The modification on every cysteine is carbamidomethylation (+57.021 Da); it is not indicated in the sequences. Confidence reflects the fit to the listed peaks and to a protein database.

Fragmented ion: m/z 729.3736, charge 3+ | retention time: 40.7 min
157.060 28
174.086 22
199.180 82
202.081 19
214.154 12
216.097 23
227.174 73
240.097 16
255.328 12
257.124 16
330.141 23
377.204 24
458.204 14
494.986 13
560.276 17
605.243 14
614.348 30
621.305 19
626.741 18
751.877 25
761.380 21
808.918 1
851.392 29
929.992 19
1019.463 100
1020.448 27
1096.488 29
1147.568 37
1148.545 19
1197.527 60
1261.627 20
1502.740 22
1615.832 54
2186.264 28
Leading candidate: NSQQLINQLKEEQQQTEK
Certainty: almost certain
Modified residues: none
Formula: C90H152N28O35
Intensity explained: 37%
Backbone bonds with an ion: 9 of 17
Species: Paramecium tetraurelia
Order not fixed by the main ion series: N1-S2, N7-L9, T16-K18
Peaks accounted for: a2 (174.086), b2 (202.081), b3 (330.141), y3 (377.204), b4 (458.204), y12^2+ (751.877), y6 (761.380), y8 (1019.463), y9 (1147.568), y12 (1502.740), y13 (1615.832)

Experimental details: Taxon: Paramecium tetraurelia. Peptides were generated by digestion with trypsin. Data were collected on timsTOF Pro 2.